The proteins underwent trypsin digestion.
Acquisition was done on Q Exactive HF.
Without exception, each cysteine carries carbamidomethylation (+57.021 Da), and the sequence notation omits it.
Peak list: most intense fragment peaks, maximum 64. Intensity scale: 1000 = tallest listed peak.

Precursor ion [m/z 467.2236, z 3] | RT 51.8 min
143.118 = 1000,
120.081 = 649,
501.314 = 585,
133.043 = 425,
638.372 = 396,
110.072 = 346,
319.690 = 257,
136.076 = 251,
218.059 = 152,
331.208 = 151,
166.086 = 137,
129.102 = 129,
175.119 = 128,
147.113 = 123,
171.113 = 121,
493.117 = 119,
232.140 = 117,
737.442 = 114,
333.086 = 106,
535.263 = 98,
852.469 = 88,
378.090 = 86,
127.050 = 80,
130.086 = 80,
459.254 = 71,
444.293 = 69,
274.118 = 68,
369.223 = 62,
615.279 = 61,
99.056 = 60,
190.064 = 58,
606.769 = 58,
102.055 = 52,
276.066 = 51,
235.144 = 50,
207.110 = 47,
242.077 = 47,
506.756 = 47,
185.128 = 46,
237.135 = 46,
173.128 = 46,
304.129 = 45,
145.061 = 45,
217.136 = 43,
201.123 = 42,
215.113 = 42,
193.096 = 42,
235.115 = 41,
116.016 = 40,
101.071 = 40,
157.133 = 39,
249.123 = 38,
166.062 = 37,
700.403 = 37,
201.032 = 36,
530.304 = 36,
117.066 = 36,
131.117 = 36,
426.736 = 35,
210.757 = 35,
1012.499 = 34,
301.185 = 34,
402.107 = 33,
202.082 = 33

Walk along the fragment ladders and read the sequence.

With a charge of 3+, the precursor at m/z 467.2236 amounts to 1398.649 Da as a neutral molecule.

y series, read from the C-terminus, starting from water plus a proton (19.018):
y1 175.119: +156.101 = R
y2 232.140: +57.021 = G
y3 331.208: +99.068 = V
y4 444.293: +113.085 = L/I
y5 501.314: +57.021 = G
y6 638.372: +137.058 = H
y7 737.442: +99.070 = V
y8 852.469: +115.027 = D
y9 1012.499: +160.030 = C(+57.02)
MH+ exceeds the last y ion by 387.16, corresponding to a stretch of undetermined residues

These steps get as far as [387.16 Da]CDVHGLVGR, leaving the gaps open. Mass does not tell L from I, so L stands for either.

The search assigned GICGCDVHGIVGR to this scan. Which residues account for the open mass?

GIC(+57.02)G accounts for the 387.16 gap (calc. 387.158).
Its calculated mass is 1398.650 Da, and the precursor gives 1398.649.

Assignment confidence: 99%
Interpreted peaks: a2 = 143.118, y5 = 501.314, Imm-C(cam) = 133.043, y6 = 638.372, Imm-H = 110.072, y6++ = 319.690, internal-CG = 218.059, y3 = 331.208, y1 = 175.119, b2 = 171.113, internal-CGCD = 493.117, y2 = 232.140, y7 = 737.442, internal-GCD = 333.086, y10++ = 535.263, y8 = 852.469, internal-CGC = 378.090, y4 = 444.293, y7++ = 369.223, y11++ = 615.279, internal-CG-CO = 190.064, y11-NH3++ = 606.769, internal-CD = 276.066, y9++ = 506.756, internal-VH = 237.135, y2-NH3 = 215.113, y8++ = 426.736, y9 = 1012.499